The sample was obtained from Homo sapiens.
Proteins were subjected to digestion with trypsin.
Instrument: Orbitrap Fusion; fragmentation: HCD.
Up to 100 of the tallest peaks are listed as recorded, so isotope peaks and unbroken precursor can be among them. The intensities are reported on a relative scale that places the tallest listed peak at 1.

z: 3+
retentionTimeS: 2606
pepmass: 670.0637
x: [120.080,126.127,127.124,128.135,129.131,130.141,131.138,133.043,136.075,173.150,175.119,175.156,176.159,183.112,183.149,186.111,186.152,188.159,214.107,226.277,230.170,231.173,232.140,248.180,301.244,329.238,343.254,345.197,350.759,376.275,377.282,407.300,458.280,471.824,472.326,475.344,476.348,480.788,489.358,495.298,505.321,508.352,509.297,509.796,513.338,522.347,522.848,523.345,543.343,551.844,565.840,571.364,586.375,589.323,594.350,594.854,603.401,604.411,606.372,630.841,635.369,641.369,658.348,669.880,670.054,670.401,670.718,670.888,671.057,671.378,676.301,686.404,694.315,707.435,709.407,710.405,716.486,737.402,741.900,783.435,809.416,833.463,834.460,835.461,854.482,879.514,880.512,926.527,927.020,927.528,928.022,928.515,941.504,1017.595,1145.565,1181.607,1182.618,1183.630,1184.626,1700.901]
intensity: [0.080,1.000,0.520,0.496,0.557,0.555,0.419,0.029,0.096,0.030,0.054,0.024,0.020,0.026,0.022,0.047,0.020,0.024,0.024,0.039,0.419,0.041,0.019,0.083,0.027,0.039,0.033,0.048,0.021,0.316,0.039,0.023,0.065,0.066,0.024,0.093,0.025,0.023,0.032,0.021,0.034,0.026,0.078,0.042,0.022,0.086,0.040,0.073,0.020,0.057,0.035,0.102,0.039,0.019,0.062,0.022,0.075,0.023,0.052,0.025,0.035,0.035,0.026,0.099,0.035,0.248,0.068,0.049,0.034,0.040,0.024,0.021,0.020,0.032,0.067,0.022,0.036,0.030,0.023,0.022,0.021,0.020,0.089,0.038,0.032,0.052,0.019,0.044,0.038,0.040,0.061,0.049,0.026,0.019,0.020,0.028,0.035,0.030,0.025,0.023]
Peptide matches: {"(+229.16)-K(+229.16)IIETMPMTEK(+229.16)": 0.99}
Modifications: a TMT 6/10/11-plex tag on the N-terminus, a TMT 6/10/11-plex tag on K1 and a TMT 6/10/11-plex tag on K11 | Elemental formula: C81[13C]12H161N16[15N]3O24S2 | Calculated mass: 2007.1717 Da | Share of listed intensity explained: 60% | Cleavages seen: 9 of 10 | Protein match: Acyl-CoA-binding domain-containing protein 5 (ACBD5, Q5T8D3) | Species: Homo sapiens | Order not shown by the fragments: K1-I2
Ions assigned:
mz,ion
126.127,reporter ion
127.124,reporter ion
128.135,reporter ion
129.131,reporter ion
130.141,reporter ion
131.138,reporter ion
230.170,intact tag
231.173,intact tag iso1
350.759,b2(2+)
376.275,y1
377.282,y1 iso1
407.300,b3(2+)
471.824,b4(2+)
472.326,b4(2+) iso1
505.321,y2
513.338,b5-H2O(2+)
522.347,b5(2+)
522.848,b5(2+) iso1
606.372,y3
737.402,y4
834.460,y5
835.461,y5 iso1